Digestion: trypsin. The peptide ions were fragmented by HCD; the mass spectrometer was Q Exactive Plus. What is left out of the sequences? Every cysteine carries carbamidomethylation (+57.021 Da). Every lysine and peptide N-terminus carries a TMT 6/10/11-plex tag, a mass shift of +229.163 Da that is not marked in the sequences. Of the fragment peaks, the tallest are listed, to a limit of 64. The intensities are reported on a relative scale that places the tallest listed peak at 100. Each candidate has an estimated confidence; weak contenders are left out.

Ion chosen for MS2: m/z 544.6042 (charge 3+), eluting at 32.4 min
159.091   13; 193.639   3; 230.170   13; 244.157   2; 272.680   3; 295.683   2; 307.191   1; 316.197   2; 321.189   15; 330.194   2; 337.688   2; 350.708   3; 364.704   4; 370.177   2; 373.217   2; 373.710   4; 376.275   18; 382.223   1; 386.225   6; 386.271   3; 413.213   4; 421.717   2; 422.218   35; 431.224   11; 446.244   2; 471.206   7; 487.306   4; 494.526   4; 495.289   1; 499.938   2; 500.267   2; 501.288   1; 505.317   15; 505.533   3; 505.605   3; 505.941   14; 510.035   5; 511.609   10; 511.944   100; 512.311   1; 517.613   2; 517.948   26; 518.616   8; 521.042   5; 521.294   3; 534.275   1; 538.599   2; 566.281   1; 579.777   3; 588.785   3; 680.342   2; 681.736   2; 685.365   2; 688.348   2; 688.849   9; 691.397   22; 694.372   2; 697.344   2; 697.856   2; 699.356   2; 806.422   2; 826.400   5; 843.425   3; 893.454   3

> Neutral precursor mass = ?
The calculation (m/z − 1.00728) × 3 returns 1630.791 Da.

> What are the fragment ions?
376.275 -> y1 +K, 505.317 -> y2 +E, 691.397 -> y3 +W, 806.422 -> y4 +D, 893.454 -> y5 +S, 386.271 -> b1 +R, 193.639 -> b1 2+, 370.177 -> b3 2+ +WS[Phospho], 471.206 -> b5 2+ +SD, 487.306 -> y2-H2O, 244.157 -> y2-H2O 2+, 337.688 -> y3-NH3 2+, 321.189 -> b3-H3PO4 2+, 364.704 -> b4-H3PO4 2+, 843.425 -> b5-H3PO4, 422.218 -> b5-H3PO4 2+, 579.777 -> b7-H3PO4 2+, 511.944 -> precursor-H3PO4 3+, 538.599 -> precursor-H2O 3+, 159.091 -> immonium W, 230.170 -> cleaved tag

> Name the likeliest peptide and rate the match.
RWS[Phospho]SDWEK 0.98

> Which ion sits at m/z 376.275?
The m/z 376.275 peak is y1, meaning the last residue (K), charge 1+.